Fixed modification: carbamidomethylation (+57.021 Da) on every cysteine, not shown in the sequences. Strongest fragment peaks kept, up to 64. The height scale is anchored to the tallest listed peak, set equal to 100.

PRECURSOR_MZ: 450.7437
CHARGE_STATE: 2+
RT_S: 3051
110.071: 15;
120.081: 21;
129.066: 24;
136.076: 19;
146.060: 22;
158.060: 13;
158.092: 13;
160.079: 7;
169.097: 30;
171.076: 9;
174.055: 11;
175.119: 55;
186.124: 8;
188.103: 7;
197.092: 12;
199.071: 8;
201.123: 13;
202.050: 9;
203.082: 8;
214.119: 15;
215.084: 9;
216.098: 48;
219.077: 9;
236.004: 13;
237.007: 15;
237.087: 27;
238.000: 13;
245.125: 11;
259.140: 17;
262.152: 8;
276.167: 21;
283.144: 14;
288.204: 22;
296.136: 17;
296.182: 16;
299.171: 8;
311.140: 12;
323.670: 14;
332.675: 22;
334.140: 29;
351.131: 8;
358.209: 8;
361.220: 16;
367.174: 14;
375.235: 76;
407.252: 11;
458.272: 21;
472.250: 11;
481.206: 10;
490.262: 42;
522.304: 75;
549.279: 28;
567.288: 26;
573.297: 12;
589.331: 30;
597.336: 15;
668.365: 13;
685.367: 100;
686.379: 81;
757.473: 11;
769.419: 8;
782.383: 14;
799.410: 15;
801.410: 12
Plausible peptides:
  VDLDSPVR (prob. 99%)
Mods: none; Calculated mass: 899.4712 Da; Error: +1.8 ppm; Explained intensity: 16%; Bonds covered: 5 of 7; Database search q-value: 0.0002; Taxon: Mycobacterium tuberculosis; Observed mass: 899.473 Da; Order taken from the database: S5-V7
Matched peaks: 175.12 is y1, 458.27 is y4, 573.30 is y5, 686.38 is y6, 801.41 is y7, 158.09 is y1-NH3, 197.09 is b2-H2O
Probable co-eluting peptide: ASHALSPPVEVSR [z=3] - 262.15 is y2, 296.14 is b3, 361.22 is y3, 367.17 is b4, 490.26 is y4, 567.29 is b6, 589.33 is y5

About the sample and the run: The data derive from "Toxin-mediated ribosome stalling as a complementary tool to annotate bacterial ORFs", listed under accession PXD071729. The biological material was derived from Mycobacterium tuberculosis H37Rv. Proteolysis: trypsin. Spectra were acquired on Orbitrap Eclipse.